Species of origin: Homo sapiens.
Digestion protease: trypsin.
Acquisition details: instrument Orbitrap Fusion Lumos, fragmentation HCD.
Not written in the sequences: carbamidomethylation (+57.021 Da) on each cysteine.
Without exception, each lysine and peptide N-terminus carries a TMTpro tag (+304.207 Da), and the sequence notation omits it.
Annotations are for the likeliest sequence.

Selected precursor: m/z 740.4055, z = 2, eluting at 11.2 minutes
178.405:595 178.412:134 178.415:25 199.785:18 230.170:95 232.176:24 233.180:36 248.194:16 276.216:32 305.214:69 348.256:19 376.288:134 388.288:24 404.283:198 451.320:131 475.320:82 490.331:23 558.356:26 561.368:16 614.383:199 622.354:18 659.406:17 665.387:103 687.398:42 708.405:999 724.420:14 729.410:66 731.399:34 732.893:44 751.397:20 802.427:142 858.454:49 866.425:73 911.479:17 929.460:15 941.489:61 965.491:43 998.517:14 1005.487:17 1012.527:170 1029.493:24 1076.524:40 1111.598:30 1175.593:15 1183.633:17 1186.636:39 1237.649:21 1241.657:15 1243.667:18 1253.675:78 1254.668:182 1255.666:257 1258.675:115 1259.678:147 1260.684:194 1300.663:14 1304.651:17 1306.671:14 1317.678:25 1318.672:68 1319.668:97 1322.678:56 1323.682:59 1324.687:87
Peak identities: 305.214 intact tag, 376.288 a(1), 404.283 b(1), 451.320 y(1), 475.320 b(2), 558.356 b(3)-CH4SO, 614.383 y(2), 622.354 b(3), 687.398 b(4)-CH4SO, 708.405 p-CH4SO²⁺, 729.410 y(3), 731.399 p-H2O²⁺, 751.397 b(4), 802.427 b(5)-CH4SO, 858.454 y(4), 866.425 b(5), 941.489 y(5)-CH4SO, 965.491 b(6)-CH4SO, 1005.487 y(5), 1012.527 y(6)-CH4SO, 1029.493 b(6), 1076.524 y(6)
Possible sequences: {"VAM(+15.99)EDYK": 0.99}
Mods: oxidation on M3
Calculated monoisotopic mass: 1478.7936 Da
Error: +1.9 ppm
Share of listed intensity explained: 48%
Bonds covered: 6 of 6
Protein: SURP and G-patch domain-containing protein 1 (SUGP1, Q8IWZ8)
Location: 209-215
Organism: Homo sapiens
Measured neutral mass: 1478.796 Da
Order not shown by the fragments: none